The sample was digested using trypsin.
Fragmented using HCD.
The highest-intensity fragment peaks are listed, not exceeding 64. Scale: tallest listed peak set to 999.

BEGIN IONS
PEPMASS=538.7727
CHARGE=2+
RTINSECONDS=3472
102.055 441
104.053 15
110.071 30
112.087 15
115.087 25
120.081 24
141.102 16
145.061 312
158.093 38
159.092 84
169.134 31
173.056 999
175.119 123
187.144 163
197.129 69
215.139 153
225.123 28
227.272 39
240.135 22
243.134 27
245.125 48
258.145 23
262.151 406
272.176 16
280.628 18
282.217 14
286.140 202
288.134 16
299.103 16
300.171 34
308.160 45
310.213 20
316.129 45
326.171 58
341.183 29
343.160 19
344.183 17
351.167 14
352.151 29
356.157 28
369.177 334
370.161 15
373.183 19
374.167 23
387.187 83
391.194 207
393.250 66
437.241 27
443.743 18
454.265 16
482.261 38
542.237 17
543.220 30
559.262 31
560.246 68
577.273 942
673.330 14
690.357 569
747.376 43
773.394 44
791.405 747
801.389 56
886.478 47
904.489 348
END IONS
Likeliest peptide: [Carbamyl]-ELTLWESR [fairly confident, 90%]
PTMs: carbamylation on the N-terminus | Molecular formula: C47H73N13O16 | Mass error: +0.9 ppm | Share of listed intensity explained: 89% | Backbone bonds with an ion: 7 of 7 | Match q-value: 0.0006 | Stretches of unproven order: none
Peak labels: 175.119: y1; 262.151: y2; 391.194: y3; 577.273: y4; 690.357: y5; 791.405: y6; 904.489: y7; 173.056: b1; 286.140: b2; 387.187: b3; 158.093: y1-NH3; 245.125: y2-NH3; 373.183: y3-H2O; 374.167: y3-NH3; 559.262: y4-H2O; 560.246: y4-NH3; 280.628: y4-NH3 2+; 673.330: y5-NH3; 773.394: y6-H2O; 886.478: y7-H2O; 443.743: y7-H2O 2+; 369.177: b3-H2O; 482.261: b4-H2O; 145.061: a1; 258.145: a2; 187.144: int. LT-CO; 197.129: int. LT-H2O; 215.139: int. LT; 272.176: int. LW-CO; 288.134: int. WE-CO; 300.171: int. LW; 316.129: int. WE; 102.055: imm E; 112.087: imm R-NH3; 159.092: imm W